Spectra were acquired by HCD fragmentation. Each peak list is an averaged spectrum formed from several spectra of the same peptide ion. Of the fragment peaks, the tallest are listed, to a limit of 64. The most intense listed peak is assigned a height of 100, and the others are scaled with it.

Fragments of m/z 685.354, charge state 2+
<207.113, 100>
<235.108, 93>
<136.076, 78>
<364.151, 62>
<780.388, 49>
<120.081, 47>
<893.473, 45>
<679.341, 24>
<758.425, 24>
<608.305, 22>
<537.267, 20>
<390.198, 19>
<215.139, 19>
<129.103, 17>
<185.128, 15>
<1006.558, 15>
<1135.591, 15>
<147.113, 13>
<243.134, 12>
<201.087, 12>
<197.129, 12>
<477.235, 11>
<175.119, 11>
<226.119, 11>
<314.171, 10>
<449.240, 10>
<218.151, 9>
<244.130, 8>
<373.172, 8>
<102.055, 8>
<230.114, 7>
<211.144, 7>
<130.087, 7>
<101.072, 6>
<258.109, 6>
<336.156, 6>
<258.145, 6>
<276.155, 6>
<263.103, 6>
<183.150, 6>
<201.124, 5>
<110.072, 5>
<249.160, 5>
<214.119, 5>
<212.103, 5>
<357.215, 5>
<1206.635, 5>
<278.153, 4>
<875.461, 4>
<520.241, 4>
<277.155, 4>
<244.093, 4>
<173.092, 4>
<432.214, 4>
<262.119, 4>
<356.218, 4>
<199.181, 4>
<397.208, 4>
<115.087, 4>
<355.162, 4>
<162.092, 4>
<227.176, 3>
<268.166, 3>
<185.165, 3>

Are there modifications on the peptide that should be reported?
None.

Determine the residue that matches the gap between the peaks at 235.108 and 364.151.
The gap comes to 129.043. The residue that fits is glutamate (E), residue mass 129.043.

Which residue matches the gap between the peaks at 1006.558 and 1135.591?
Gap 129.033: glutamate (E), residue mass 129.043.

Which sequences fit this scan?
{"YAEILTAAFNEK": 0.99}

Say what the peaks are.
[(207.113, "a(2)"), (235.108, "b(2)"), (136.076, "Y immonium"), (364.151, "b(3)"), (780.388, "y(7)"), (120.081, "F immonium"), (893.473, "y(8)"), (679.341, "y(6)"), (608.305, "y(5)"), (537.267, "y(4)"), (390.198, "y(3)"), (215.139, "int. LT"), (129.103, "y(1)-H2O"), (1006.558, "y(9)"), (1135.591, "y(10)"), (147.113, "y(1)"), (243.134, "int. EI"), (201.087, "int. AE"), (197.129, "int. LT-H2O"), (477.235, "b(4)"), (226.119, "int. TAA-H2O"), (314.171, "int. AEI"), (449.240, "a(4)"), (244.130, "int. TAA"), (373.172, "y(3)-NH3"), (102.055, "E immonium"), (130.087, "y(1)-NH3"), (336.156, "a(3)"), (258.145, "y(2)-H2O"), (276.155, "y(2)"), (357.215, "int. LTAA"), (1206.635, "y(11)"), (875.461, "y(8)-H2O"), (520.241, "y(4)-NH3"), (244.093, "int. NE"), (173.092, "int. TA"), (262.119, "int. FN"), (356.218, "int. EIL"), (199.181, "int. IL-CO"), (227.176, "int. IL")]